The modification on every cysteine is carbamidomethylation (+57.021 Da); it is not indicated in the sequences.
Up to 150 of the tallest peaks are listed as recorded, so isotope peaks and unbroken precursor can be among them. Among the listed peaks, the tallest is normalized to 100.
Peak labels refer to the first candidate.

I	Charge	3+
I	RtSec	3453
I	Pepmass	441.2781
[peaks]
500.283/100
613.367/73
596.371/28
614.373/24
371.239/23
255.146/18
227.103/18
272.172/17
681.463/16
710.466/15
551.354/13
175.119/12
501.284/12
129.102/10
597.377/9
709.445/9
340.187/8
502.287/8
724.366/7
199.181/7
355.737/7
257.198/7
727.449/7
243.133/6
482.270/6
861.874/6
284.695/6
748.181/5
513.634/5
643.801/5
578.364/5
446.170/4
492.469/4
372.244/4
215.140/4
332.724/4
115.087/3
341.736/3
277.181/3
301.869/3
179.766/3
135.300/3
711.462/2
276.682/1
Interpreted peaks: y1 at 175.12, y2 at 272.17, y3 at 371.24, y4 at 500.28, y5 at 613.37, b2 at 257.20, b2^2 at 129.10, b5 at 596.37, y2-17 at 255.15, y4-18 at 482.27, b5-18 at 578.36, internal-EI-28 at 215.14, internal-PE at 227.10, internal-EI at 243.13, internal-PEI at 340.19, y3+i at 372.24, y4+i at 501.28, y4+2i at 502.29, b5+i at 597.38, y5+i at 614.37
Peptide call: KKPEILIEVPR, confident
Calculated monoisotopic mass: 1320.8129 Da
Mass error: -0.3 ppm
Backbone bonds with an ion: 7 of 10
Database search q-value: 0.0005
Protein's organism: Drosophila melanogaster
Order not shown by the fragments: P3-I5

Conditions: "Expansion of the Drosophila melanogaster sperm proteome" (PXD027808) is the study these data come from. The sample analysed here came from Drosophila melanogaster. The sample: strain: w1118; material: sperm from seminal vesicles; time: 7 days old; medium: cornmeal medium. Digestion: trypsin. Recorded on Q Exactive.